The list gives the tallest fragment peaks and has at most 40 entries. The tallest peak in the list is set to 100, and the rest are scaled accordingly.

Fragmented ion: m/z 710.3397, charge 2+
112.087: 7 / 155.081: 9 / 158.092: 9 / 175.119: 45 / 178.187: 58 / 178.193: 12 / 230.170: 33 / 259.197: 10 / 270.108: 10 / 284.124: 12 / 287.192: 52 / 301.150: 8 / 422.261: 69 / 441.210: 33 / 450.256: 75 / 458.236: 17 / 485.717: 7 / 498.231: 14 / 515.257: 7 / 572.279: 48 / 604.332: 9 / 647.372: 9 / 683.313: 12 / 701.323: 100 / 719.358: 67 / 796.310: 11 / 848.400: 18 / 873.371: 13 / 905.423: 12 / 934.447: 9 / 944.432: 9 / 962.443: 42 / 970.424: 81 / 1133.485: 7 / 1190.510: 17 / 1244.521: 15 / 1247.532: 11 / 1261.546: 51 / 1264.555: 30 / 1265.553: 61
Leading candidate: (tmt)-GYPGDEGGPGER
Confidence: 99%
Other candidates: n/a
Mods: a TMT 6/10/11-plex tag on the N-terminus | Theoretical neutral mass: 1418.6629 Da | Matched intensity: 75% | Bonds covered: 9 of 11 | Source protein: Collagen alpha-3(VI) chain (COL6A3, P12111) | Protein positions: 2062-2073 | Protein's organism: Homo sapiens | Observed mass: 1418.665 Da | Residues the ladder does not order: P9-E11
Labelled peaks:
112.087 → R-NH3 immonium
155.081 → internal-PG
158.092 → y1-NH3
175.119 → y1
230.170 → tag ion
259.197 → a1
270.108 → internal-PGD
284.124 → internal-PGE
287.192 → b1
422.261 → a2
441.210 → y4-NH3
450.256 → b2
458.236 → y4
485.717 → y10^2+
498.231 → y5-NH3
515.257 → y5
572.279 → y6
604.332 → b4
683.313 → y7-H2O
701.323 → y7
719.358 → b5
848.400 → b6
873.371 → y9
905.423 → b7
934.447 → a8
944.432 → b8-H2O
962.443 → b8
970.424 → y10
1133.485 → y11

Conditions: Sample species: Homo sapiens. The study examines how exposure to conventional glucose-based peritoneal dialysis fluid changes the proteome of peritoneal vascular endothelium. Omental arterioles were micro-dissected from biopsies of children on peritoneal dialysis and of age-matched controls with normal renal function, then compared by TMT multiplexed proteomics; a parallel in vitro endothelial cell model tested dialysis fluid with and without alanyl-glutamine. Digestion protease: trypsin. Spectra were acquired by HCD fragmentation; the instrument was Q Exactive.